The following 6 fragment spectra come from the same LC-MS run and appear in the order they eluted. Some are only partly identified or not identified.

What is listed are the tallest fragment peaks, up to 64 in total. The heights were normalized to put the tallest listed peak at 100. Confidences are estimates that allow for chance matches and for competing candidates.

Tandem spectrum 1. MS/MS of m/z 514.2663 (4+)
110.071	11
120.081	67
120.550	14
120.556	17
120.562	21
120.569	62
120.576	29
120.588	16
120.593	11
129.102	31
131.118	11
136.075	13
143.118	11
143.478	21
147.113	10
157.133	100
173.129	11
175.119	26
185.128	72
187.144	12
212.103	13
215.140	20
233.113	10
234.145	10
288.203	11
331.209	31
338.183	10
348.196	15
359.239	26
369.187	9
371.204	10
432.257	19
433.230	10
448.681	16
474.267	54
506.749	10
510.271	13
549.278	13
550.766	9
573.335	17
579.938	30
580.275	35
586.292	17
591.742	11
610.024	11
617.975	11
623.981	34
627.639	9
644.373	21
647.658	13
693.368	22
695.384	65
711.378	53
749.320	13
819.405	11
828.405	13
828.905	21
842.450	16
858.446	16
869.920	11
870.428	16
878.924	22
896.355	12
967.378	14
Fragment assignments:
mz,ion
147.11,y1+
234.15,y2+
371.20,y3+
695.38,y6+
348.20,y6++
842.45,y7+
828.41,y14++
878.92,y15++
586.29,y15+++
623.98,y16+++
647.66,y17+++
185.13,b2+
129.10,y1-H2O+
869.92,y15-H2O++
157.13,a2+
338.18,internal-SHI
549.28,internal-PNIHS
110.07,imm(H)
120.08,imm(F)
828.91,y14++ isotope
870.43,y15-H2O++ isotope
Possible sequences:
1) LALTASHINQM(diox)FPNIHSK	fairly confident
From protein: Condensin complex subunit dpy-26 (dpy-26, G5EGE9); Position in protein: 959-976; Order taken from the database: A5-M11, P13-I15

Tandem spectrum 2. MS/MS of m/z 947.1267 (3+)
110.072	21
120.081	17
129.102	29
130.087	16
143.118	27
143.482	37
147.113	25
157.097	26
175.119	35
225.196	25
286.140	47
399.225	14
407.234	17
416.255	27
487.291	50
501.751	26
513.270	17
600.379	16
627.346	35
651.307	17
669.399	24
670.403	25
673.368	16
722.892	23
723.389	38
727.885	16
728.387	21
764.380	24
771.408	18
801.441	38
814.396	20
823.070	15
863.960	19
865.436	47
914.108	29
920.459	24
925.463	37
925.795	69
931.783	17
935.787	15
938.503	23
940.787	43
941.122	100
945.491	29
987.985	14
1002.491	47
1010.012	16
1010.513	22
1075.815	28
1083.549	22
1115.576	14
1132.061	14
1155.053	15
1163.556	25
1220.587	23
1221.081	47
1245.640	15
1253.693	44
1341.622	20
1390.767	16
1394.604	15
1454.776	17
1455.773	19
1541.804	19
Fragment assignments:
mz,ion
147.11,y1+
407.23,y3+
651.31,y5+
764.38,y6+
865.44,y7+
1002.49,y8+
501.75,y8++
1115.58,y9+
1454.78,y12+
727.89,y12++
1541.80,y13+
771.41,y13++
1010.51,y16++
1221.08,y19++
914.11,y22+++
157.10,b2+
286.14,b3+
399.23,b4+
513.27,b5+
987.99,b16++
130.09,y1-NH3+
801.44,y7-CH4SO+
938.50,y8-CH4SO+
1390.77,y12-CH4SO+
1155.05,y18-H2O++
129.10,a2+
925.80,precursor-CH4SO+++
941.12,precursor-H2O+++
110.07,imm(H)
120.08,imm(F)
728.39,y12++ isotope
1455.77,y12+ isotope
Possible sequences:
1) VGELNC(cam)FEYK(cm)SPLEIHTIEDM(ox)IK	leaning

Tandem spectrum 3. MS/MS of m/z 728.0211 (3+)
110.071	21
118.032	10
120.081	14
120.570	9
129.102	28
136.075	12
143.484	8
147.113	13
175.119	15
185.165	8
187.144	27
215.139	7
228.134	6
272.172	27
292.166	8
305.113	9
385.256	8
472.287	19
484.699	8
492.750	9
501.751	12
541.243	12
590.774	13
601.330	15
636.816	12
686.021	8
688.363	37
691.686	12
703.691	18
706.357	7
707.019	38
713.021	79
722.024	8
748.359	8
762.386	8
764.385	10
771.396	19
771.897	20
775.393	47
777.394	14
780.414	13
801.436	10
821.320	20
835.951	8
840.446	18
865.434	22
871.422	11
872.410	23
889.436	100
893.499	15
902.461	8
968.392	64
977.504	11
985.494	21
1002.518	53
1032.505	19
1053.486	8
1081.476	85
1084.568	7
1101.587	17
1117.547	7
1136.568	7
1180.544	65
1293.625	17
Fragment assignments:
mz,ion
175.12,y1+
272.17,y2+
385.26,y3+
472.29,y4+
601.33,y5+
688.36,y6+
775.39,y7+
889.44,y8+
1002.52,y9+
1101.59,y10+
821.32,b6+
968.39,b7+
484.70,b7++
1081.48,b8+
541.24,b8++
1180.54,b9+
590.77,b9++
1293.63,b10+
228.13,y4-NH3++
292.17,y5-H2O++
871.42,y8-H2O+
872.41,y8-NH3+
985.49,y9-NH3+
1084.57,y10-NH3+
1053.49,a8+
722.02,precursor-H2O+++
120.08,imm(F)
Possible sequences:
1) (ac)-RSWM(ox)SDFIVLNSSESLPR	tentative

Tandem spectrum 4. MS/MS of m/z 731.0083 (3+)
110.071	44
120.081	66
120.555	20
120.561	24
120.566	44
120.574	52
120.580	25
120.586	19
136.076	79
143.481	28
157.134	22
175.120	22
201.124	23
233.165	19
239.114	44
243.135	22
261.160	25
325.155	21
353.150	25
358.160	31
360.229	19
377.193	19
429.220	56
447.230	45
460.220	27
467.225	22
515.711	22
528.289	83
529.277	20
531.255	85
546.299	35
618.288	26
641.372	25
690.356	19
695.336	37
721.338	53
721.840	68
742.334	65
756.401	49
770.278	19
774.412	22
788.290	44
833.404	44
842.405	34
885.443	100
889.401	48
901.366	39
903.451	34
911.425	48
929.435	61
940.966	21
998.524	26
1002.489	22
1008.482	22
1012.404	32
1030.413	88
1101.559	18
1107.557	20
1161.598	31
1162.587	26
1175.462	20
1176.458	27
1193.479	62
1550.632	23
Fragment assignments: none made
Possible sequences: unknown

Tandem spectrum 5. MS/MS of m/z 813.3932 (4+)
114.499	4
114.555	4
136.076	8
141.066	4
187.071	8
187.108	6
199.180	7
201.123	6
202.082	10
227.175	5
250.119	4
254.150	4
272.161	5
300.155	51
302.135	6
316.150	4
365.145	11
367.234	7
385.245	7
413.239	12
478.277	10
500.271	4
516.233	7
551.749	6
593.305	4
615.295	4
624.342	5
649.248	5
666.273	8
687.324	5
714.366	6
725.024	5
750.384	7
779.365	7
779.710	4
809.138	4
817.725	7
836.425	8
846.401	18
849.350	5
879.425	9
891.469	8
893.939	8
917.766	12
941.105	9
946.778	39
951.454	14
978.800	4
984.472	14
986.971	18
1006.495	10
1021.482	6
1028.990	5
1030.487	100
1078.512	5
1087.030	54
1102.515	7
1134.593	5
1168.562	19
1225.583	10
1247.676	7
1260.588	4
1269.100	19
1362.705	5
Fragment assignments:
mz,ion
478.28,y3+
593.31,y4+
891.47,y7+
1006.50,y8+
1134.59,y9+
1247.68,y10+
624.34,y10++
1362.71,y11+
750.38,y12++
836.43,y14++
893.94,y15++
951.45,y16++
986.97,y17++
1030.49,y18++
687.32,y18+++
1087.03,y19++
725.02,y19+++
1168.56,y20++
1225.58,y21++
1269.10,y22++
846.40,y22+++
879.43,y23+++
917.77,y24+++
946.78,y25+++
984.47,y26+++
187.07,b2+
300.16,b3+
413.24,b4+
500.27,b5+
615.30,b6+
714.37,b7+
1078.51,b10+
1021.48,y18-H2O++
272.16,a3+
385.25,a4+
809.14,precursor-NH3++++
187.11,internal-VS
199.18,internal-LL-CO
201.12,internal-LS
202.08,internal-SN
227.18,internal-LL
302.14,internal-SDV
316.15,internal-LSD
365.15,internal-SNY
136.08,imm(Y)
Possible sequences:
1) ADLLSDVSNYISADDTAHDLKDANIDW(kyn)LR	fairly confident
From protein: Condensin complex subunit dpy-26 (dpy-26, G5EGE9); Position in protein: 235-263; Order taken from the database: A1-D2, T16-A17, A23-I25, W27-R29

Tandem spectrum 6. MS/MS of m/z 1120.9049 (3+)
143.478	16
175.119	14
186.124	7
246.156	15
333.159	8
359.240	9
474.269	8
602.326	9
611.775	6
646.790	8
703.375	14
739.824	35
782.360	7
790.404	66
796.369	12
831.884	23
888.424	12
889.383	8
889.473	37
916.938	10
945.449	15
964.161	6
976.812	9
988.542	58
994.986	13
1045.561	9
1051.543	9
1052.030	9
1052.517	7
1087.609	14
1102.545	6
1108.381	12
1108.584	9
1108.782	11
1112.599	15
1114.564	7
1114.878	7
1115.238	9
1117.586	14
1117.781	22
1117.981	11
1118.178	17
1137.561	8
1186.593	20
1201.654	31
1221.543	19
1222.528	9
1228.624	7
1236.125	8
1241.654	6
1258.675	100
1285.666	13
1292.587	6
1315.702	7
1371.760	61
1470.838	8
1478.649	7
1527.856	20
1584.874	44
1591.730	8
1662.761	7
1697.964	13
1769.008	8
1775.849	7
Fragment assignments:
mz,ion
175.12,y1+
246.16,y2+
359.24,y3+
474.27,y4+
602.33,y5+
703.38,y6+
790.40,y7+
889.47,y8+
988.54,y9+
1087.61,y10+
1201.65,y11+
1258.68,y12+
1371.76,y13+
1470.84,y14+
1527.86,y15+
1584.87,y16+
1697.96,y17+
1769.01,y18+
1222.53,b10+
611.78,b10++
1052.03,b20++
1137.56,b22++
1241.65,y12-NH3+
1115.24,precursor-NH3+++
Possible sequences:
1) M(ox)K(cm)PGC(cam)EQFAVAADIALGGVLGNVVVSTQDIAR	tentative
2) MK(cm)P(ox)GC(cam)EQFAVAADIALGGVLGNVVVSTQDIAR	doubtful

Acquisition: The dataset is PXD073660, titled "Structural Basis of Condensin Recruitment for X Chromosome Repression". The specimen is from Caenorhabditis elegans. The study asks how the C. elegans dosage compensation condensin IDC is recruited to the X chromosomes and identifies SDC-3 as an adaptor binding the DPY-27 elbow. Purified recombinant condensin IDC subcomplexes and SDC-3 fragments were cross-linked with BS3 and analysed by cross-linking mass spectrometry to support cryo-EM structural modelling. The sample: treatment: BS3 cross-linking; dose: 0.5 mM BS3; extract: in-gel trypsin digest of cross-linked bands. Protease used: trypsin. Instrument for these spectra: Orbitrap Ascend.